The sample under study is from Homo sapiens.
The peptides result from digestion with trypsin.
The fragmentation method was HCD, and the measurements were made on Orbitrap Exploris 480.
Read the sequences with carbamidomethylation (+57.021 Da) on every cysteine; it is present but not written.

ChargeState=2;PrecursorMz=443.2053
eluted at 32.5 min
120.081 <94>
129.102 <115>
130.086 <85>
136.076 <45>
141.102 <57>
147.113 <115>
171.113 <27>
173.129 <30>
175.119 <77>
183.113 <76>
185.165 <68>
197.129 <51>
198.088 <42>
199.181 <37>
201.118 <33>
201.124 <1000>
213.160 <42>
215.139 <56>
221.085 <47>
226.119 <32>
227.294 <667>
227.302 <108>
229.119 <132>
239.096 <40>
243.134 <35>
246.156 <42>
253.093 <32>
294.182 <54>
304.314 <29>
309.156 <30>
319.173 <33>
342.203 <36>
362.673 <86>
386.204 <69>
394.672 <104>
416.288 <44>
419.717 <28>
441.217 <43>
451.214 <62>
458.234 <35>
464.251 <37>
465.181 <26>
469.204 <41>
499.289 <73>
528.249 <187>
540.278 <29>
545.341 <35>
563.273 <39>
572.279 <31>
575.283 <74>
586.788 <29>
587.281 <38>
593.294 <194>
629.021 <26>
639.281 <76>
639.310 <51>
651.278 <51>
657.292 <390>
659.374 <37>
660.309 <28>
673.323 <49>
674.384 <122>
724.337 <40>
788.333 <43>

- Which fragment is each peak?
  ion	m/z
imm. F	120.08
y1-H2O	129.10
y1-NH3	130.09
y1	147.11
a2	201.12
b2	229.12
y2	294.18
y3	441.22
y4-CH4SO	464.25
y4	528.25
y5-CH4SO	593.29
y5-H2O	639.28
y5	657.29

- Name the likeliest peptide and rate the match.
  DLESM[+15.9949]FK
ID confidence: confident, 99%